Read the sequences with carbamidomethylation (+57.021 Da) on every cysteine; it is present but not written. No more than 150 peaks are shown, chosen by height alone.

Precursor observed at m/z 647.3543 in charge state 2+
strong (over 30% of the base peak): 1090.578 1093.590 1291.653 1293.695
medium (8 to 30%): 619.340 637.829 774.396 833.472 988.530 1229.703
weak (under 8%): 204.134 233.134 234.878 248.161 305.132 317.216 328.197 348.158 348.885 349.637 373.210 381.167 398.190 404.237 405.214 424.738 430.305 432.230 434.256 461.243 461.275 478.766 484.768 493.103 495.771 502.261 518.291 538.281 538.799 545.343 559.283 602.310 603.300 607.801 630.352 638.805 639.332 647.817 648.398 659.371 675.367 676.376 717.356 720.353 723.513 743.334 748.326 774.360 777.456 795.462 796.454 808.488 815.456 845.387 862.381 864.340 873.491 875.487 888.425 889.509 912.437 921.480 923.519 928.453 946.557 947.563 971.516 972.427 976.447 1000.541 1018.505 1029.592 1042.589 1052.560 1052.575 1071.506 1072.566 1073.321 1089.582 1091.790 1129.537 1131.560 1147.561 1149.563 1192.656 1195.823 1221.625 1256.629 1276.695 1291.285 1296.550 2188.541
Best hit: TVM[+15.9949]IK[+86.0368]TIETR [0.90]
Formula: C55H100N14O19S
Monoisotopic mass: 1292.7010 Da
Precursor error: -5.4 ppm
Share of listed intensity explained: 26%
Bonds covered: 7 of 9
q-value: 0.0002
Precursor neutral mass: 1292.694 Da
Peak assignments: 405.21 [y3] | 518.29 [y4] | 619.34 [y5] | 833.47 [y6] | 946.56 [y7] | 1093.59 [y8] | 1192.66 [y9] | 348.16 [b3] | 461.24 [b4] | 675.37 [b5] | 889.51 [b7] | 602.31 [y5-NH3] | 815.46 [y6-H2O] | 1029.59 [y8-CH4SO] | 1000.54 [b8-H2O]

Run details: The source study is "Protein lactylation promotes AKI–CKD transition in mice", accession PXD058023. In terms of species, the sample is from Mus musculus. Experimental condition: material: kidney. For digestion, trypsin was used. Run on timsTOF Pro. Fragment m/z values are singly charged equivalents where a charge could be assigned, and as recorded otherwise.